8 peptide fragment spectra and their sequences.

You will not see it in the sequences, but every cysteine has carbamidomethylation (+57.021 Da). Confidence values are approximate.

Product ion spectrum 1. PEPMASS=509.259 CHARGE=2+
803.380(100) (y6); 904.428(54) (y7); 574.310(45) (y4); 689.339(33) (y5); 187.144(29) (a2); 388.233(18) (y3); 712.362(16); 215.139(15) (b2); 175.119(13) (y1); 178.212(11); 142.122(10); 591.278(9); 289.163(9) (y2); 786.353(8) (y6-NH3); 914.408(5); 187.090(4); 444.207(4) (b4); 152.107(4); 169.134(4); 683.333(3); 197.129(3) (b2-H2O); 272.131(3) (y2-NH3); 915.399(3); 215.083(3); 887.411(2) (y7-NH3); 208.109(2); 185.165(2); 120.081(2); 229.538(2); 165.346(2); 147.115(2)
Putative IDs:
#1 LTNDWVNR (prob. 99%)
Monoisotopic mass: 1016.5039 Da | Matched intensity: 80% | Backbone bonds with an ion: 7 of 7 | Neutral mass: 1016.503 Da

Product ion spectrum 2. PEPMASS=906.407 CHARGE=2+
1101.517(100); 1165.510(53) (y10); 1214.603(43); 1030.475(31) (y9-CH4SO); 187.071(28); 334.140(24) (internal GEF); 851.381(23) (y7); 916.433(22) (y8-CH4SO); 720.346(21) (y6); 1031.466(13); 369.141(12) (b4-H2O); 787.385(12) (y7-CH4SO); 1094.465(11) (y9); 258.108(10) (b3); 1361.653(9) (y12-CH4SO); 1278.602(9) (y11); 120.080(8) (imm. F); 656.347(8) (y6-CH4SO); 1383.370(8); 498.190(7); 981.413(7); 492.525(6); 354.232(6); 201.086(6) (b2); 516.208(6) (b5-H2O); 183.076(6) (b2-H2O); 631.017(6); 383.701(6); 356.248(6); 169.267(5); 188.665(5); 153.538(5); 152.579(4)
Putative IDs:
#1 EAGEFLANEMGQM[Oxidation]VNR (prob. 90%)
Monoisotopic mass: 1810.7978 Da | Matched intensity: 52% | Backbone bonds with an ion: 7 of 15 | Neutral mass: 1810.799 Da

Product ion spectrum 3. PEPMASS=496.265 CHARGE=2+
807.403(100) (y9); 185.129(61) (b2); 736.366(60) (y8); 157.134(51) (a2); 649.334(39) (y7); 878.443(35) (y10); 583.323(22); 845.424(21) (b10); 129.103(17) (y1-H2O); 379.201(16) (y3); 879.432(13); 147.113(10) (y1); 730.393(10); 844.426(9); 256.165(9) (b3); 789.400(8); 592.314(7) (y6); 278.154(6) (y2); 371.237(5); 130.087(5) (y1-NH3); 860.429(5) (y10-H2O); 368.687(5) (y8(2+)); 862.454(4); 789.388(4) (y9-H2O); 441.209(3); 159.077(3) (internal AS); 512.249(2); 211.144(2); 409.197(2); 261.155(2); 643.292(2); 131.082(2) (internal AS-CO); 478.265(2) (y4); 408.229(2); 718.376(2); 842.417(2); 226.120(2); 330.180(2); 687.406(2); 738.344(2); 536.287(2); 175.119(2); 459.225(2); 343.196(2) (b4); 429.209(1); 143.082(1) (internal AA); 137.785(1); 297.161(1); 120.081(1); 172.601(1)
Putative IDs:
#1 LAASGGGVTMK (prob. 99%)
Monoisotopic mass: 990.5168 Da | Matched intensity: 81% | Backbone bonds with an ion: 9 of 10 | Neutral mass: 990.515 Da

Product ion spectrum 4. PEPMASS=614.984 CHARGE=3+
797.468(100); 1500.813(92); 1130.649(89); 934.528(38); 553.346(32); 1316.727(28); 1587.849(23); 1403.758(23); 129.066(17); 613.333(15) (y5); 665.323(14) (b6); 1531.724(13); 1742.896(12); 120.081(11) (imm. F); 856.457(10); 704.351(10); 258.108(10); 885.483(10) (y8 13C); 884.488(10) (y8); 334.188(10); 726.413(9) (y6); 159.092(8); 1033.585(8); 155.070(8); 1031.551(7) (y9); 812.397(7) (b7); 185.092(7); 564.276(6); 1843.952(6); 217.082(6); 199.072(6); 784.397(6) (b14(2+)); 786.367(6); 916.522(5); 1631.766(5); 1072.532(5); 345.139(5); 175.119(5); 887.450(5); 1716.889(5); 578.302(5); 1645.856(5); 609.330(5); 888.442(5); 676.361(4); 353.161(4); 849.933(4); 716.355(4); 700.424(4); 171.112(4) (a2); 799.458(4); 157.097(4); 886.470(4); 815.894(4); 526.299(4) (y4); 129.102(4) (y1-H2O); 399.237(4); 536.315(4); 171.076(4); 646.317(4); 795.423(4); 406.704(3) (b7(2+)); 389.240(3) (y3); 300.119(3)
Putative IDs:
#1 TPLTHDFFGTLSHIEK (prob. 90%)
Monoisotopic mass: 1841.9312 Da | Matched intensity: 14% | Backbone bonds with an ion: 8 of 15 | Neutral mass: 1841.930 Da

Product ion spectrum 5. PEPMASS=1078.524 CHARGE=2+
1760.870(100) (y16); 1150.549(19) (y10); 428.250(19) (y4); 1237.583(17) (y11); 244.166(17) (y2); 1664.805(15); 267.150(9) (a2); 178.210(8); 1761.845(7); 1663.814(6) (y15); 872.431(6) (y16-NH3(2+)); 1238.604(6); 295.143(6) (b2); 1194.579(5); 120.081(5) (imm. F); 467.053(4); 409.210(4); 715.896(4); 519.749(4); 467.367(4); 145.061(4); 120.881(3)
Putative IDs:
#1 FFTPPETVSPMFFAEPSPK (prob. 90%)
Monoisotopic mass: 2155.0336 Da | Matched intensity: 75% | Backbone bonds with an ion: 7 of 18 | Neutral mass: 2155.033 Da

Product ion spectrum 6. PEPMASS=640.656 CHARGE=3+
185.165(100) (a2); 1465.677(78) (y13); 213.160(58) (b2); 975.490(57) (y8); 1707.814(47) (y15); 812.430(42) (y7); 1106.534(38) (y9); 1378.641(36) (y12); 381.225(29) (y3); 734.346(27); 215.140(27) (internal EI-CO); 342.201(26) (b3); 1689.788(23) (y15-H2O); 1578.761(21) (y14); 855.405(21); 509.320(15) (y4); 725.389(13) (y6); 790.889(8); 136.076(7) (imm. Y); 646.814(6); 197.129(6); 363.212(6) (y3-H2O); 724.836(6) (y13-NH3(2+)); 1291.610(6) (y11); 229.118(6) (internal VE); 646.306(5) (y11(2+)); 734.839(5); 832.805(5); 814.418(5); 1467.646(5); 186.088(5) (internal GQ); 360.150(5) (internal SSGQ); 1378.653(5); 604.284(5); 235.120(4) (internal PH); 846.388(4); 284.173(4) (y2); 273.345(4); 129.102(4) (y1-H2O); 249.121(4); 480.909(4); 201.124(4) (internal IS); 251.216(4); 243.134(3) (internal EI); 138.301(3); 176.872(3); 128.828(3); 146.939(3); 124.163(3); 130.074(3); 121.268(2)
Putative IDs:
#1 LVEISSGQMYSTDKPHK (prob. 99%)
Monoisotopic mass: 1918.9459 Da | Matched intensity: 83% | Backbone bonds with an ion: 12 of 16 | Neutral mass: 1918.946 Da

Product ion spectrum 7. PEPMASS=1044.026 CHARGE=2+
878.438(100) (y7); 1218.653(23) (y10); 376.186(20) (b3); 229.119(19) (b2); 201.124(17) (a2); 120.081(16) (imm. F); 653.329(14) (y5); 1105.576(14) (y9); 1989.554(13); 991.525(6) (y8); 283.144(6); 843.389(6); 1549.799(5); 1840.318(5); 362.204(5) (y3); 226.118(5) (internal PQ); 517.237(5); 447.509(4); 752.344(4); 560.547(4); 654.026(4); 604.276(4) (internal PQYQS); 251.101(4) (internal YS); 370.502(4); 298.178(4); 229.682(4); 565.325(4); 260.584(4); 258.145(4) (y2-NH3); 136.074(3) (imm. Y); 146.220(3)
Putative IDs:
#1 DIFYSGSVLNLPQYQSQK (prob. 90%)
Monoisotopic mass: 2086.0371 Da | Matched intensity: 76% | Backbone bonds with an ion: 8 of 17 | Neutral mass: 2086.037 Da

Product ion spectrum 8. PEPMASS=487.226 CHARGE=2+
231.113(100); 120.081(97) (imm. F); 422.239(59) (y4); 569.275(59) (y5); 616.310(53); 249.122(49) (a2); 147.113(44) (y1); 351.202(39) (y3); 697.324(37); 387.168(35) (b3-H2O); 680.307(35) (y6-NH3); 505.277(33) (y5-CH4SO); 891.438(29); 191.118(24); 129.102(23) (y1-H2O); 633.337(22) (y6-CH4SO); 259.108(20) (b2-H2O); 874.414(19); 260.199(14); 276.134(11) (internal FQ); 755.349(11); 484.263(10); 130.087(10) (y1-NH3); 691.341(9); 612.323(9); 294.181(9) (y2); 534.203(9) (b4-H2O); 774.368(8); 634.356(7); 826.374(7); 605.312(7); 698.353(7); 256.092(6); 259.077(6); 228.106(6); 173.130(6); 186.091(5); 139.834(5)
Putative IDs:
#1 EFQM[Oxidation]AGFK (prob. 99%)
Monoisotopic mass: 972.4375 Da | Matched intensity: 59% | Backbone bonds with an ion: 5 of 7 | Neutral mass: 972.437 Da

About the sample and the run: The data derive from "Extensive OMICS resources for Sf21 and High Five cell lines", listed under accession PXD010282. Organisms in this study: Spodoptera frugiperda and Trichoplusia ni. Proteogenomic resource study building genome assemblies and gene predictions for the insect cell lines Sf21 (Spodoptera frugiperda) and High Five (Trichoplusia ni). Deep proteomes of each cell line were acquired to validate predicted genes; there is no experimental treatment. The enzyme used for digestion was trypsin. The software merged each recognised isotope cluster into one peak at charge 1.